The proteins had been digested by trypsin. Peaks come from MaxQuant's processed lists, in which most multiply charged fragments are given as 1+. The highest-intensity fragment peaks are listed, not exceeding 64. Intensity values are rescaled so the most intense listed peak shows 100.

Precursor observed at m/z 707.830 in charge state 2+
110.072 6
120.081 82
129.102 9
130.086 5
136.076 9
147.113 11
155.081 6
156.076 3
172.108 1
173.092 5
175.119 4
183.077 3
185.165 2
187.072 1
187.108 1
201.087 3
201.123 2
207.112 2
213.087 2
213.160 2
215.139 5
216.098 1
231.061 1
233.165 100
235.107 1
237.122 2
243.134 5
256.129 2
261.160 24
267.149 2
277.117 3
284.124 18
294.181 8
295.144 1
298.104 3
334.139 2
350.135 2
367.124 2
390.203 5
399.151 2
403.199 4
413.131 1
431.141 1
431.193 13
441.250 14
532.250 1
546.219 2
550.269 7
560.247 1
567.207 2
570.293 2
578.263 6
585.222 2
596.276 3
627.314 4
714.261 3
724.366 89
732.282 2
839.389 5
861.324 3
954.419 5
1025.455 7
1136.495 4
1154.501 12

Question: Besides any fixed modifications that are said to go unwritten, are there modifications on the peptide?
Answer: None.

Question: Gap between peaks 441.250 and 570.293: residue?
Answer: Gap 129.043: glutamate (E), residue mass 129.043.

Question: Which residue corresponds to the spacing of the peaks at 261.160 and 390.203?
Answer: The residue mass of glutamate (E) is 129.043, which matches the gap of 129.043.

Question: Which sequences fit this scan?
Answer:
#1 FIEADDPGEFFK | very strong

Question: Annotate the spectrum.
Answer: 120.081 -> imm(F) | 129.102 -> y1-H2O | 130.086 -> y1-NH3 | 147.113 -> y1 | 155.081 -> int PG | 173.092 -> int EA-CO | 183.077 -> int EA-H2O | 187.072 -> int AD | 201.087 -> int EA | 213.087 -> int DP | 215.139 -> int IE-CO | 231.061 -> int DD | 233.165 -> a2 | 243.134 -> int IE | 261.160 -> b2 | 267.149 -> int FF-CO | 277.117 -> int EF | 284.124 -> int PGE | 294.181 -> y2 | 295.144 -> int FF | 334.139 -> int GEF | 390.203 -> b3 | 399.151 -> int ADDP | 431.141 -> int EADD | 431.193 -> int PGEF | 441.250 -> y3 | 570.293 -> y4 | 578.263 -> int PGEFF | 627.314 -> y5 | 724.366 -> y6 | 839.389 -> y7 | 954.419 -> y8 | 1025.455 -> y9 | 1136.495 -> y10-H2O | 1154.501 -> y10

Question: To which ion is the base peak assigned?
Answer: Peak m/z 233.165 -> a2: the first 2 residues (FI), charge 1+, minus CO.

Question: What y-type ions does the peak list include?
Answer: y1, y2, y3, y4, y5, y6, y7, y8, y9 and y10.

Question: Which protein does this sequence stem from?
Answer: Uncharacterized protein LOC118276713 (LOC118276713, A0A9R0EQH3, Spodoptera frugiperda), residues 332 to 343; the same sequence is also encoded elsewhere (other genes: 1).